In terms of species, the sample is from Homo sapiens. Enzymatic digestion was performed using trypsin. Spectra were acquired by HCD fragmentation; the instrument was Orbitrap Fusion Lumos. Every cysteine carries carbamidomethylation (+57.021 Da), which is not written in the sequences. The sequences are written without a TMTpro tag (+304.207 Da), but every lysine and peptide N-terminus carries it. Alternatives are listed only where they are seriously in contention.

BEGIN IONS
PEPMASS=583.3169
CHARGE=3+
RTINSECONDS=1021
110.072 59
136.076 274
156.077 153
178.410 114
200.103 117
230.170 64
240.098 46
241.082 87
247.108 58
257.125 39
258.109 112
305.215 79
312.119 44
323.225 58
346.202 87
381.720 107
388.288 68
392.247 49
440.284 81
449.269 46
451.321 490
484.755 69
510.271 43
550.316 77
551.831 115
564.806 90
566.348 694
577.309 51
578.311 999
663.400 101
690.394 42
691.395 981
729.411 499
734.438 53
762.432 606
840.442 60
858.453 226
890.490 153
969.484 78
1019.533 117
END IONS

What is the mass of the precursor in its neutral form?
From (m/z − 1.00728) × 3 we get 1746.929 Da.

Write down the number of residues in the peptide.
Length: 10 residues.

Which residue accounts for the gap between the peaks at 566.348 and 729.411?
Between the peaks lies a gap of 163.063, matching tyrosine (Y), for which the residue mass is 163.063.

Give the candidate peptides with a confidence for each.
SGELAQEYDK
Conf.: near certain, 99%

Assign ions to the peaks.
136.076 -> immonium Y; 200.103 -> internal AQ; 240.098 -> internal QE-H2O; 258.109 -> internal QE; 305.215 -> cleaved tag; 392.247 -> b1; 449.269 -> b2; 451.321 -> y1; 484.755 -> y5-H2O++; 550.316 -> a3; 566.348 -> y2; 577.309 -> precursor-H2O+++; 578.311 -> b3; 663.400 -> a4; 691.395 -> b4; 729.411 -> y3; 734.438 -> a5; 762.432 -> b5; 840.442 -> y4-H2O; 858.453 -> y4; 890.490 -> b6; 969.484 -> y5-NH3; 1019.533 -> b7

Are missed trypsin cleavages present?
Zero missed sites.

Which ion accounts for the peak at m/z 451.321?
m/z 451.321 is due to y1, that is, the last residue (K), charge 1+.

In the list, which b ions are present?
b1, b2, b3, b4, b5, b6 and b7.

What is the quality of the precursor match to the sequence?
Theoretical m/z 583.3168; mass error +0.2 ppm.